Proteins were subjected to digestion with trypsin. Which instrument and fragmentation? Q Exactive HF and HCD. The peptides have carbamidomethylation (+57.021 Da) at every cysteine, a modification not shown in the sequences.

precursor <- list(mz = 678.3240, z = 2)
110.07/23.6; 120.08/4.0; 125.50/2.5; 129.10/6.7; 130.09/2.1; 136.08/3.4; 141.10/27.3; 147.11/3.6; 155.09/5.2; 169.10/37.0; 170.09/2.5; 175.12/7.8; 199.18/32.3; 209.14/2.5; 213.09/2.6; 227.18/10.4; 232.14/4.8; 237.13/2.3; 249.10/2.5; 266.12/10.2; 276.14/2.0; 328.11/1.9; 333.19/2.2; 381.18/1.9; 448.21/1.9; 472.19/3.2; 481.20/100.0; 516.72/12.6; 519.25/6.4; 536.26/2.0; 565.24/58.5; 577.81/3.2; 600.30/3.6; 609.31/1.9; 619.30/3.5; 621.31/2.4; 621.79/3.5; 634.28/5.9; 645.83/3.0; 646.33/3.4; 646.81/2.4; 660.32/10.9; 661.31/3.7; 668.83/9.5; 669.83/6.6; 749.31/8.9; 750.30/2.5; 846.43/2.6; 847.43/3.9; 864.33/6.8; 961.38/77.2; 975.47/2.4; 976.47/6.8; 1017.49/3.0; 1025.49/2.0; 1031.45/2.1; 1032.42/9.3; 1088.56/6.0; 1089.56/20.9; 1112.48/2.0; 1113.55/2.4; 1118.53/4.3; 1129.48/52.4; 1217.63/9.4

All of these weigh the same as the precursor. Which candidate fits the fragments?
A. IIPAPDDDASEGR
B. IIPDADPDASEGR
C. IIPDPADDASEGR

A, that is, IIPAPDDDASEGR. Matched b and y ions: 15 for A, 11 for B and 12 for C.

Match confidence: 0.99
Fragment assignments: 141.10 internal-PA-CO; 169.10 internal-PA; 175.12 y1; 199.18 a2; 213.09 internal-PD; 227.18 b2; 232.14 y2; 328.11 internal-PDD; 381.18 internal-PAPD; 448.21 y4; 472.19 y9-H2O²⁺; 481.20 y9²⁺; 516.72 y10²⁺; 519.25 y5; 565.24 y11²⁺; 621.79 y12²⁺; 634.28 y6; 749.31 y7; 864.33 y8; 961.38 y9; 1032.42 y10; 1129.48 y11
Likely interfering peptide: HQLENLEESVR/2 at m/z 677.34, with 266.12 b2; 619.30 y5; 846.43 y7; 975.47 y8; 1088.56 y9